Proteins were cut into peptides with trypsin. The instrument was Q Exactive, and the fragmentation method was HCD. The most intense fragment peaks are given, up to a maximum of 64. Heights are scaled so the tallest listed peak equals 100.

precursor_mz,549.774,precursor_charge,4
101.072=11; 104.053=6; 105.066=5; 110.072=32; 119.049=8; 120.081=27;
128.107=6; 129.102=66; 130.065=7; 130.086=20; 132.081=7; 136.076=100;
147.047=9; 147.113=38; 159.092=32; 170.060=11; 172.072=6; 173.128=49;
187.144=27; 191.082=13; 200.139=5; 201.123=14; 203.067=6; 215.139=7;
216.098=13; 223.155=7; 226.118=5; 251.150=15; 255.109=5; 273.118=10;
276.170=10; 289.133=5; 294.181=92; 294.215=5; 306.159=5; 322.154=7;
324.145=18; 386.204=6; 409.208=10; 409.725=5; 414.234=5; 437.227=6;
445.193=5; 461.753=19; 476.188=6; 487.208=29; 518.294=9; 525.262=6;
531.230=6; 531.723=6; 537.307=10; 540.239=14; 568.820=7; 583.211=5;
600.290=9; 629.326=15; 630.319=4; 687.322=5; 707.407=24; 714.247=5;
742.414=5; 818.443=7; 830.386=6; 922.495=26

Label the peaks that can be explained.
y1: 147.113
y2: 294.181
y3: 409.208
y4: 537.307
y6: 707.407
y8: 922.495
y8²⁺: 461.753
y9²⁺: 518.294
y10²⁺: 568.820
b3: 487.208
b4: 600.290
b5: 687.322
b7²⁺: 445.193
b15²⁺: 830.386
y1-H2O: 129.102
y1-NH3: 130.086
y2-H2O: 276.170
y7-NH3: 818.443
y7-NH3²⁺: 409.725
a2: 322.154
internal GN: 172.072
internal LS-CO: 173.128
internal TL-CO: 187.144
internal LS: 201.123
internal SD: 203.067
internal TL: 215.139
internal NT: 216.098
internal HL-CO: 223.155
internal HL: 251.150
internal GNT-H2O: 255.109
internal GNT: 273.118
internal WH: 324.145
internal GNTL: 386.204
internal GIKD: 414.234
internal WHL: 437.227
Imm-Q: 101.072
Imm-H: 110.072
Imm-F: 120.081
Imm-Y: 136.076
Imm-W: 159.092

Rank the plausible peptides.
YWHLSSDGNTLSQGIKDFK
Conf.: 99%

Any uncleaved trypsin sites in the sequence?
Cleavage did not occur after K16; the total is 1.

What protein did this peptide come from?
Transcobalamin-2 (TCO2, C0H8M3), residues 394 to 412.